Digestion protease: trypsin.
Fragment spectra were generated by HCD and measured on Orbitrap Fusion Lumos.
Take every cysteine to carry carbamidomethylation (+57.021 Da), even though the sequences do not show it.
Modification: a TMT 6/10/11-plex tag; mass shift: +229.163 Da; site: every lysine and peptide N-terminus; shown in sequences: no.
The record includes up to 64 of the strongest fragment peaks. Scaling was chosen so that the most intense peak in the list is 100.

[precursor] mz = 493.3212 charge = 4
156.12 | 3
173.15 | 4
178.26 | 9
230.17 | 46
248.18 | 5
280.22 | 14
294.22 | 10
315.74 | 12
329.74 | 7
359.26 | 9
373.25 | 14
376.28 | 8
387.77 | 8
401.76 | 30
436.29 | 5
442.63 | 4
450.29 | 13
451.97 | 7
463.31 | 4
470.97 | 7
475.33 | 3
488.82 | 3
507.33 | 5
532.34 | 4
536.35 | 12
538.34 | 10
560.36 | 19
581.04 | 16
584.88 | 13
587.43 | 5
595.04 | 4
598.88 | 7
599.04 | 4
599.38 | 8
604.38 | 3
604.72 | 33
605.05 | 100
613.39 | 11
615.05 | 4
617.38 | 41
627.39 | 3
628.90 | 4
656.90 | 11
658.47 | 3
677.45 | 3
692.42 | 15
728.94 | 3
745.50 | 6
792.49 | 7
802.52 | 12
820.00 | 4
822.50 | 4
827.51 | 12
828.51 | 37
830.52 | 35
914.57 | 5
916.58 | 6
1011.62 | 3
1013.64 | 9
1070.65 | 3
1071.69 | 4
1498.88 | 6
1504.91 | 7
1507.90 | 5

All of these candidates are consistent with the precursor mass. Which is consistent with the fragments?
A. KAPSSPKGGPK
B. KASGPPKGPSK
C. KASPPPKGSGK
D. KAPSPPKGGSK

B

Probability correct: 99%
Ion assignments: whole tag (230.17) | b1(2+) (294.22) | b2(2+) (329.74) | b3(2+) (373.25) | y1 (376.28) | b4(2+) (401.76) | b5(2+) (450.29) | b7(3+) (451.97) | y2 (463.31) | b8(3+) (470.97) | precursor-18(4+) (488.82) | b10(3+) (532.34) | y6(2+) (536.35) | y3 (560.36) | y7(2+) (584.88) | b1 (587.43) | y8-18(2+) (604.38) | y8(2+) (613.39) | y4 (617.38) | y9(2+) (656.90) | b2 (658.47) | b7(2+) (677.45) | y10(2+) (692.42) | b3 (745.50) | b4 (802.52) | y6 (1071.69)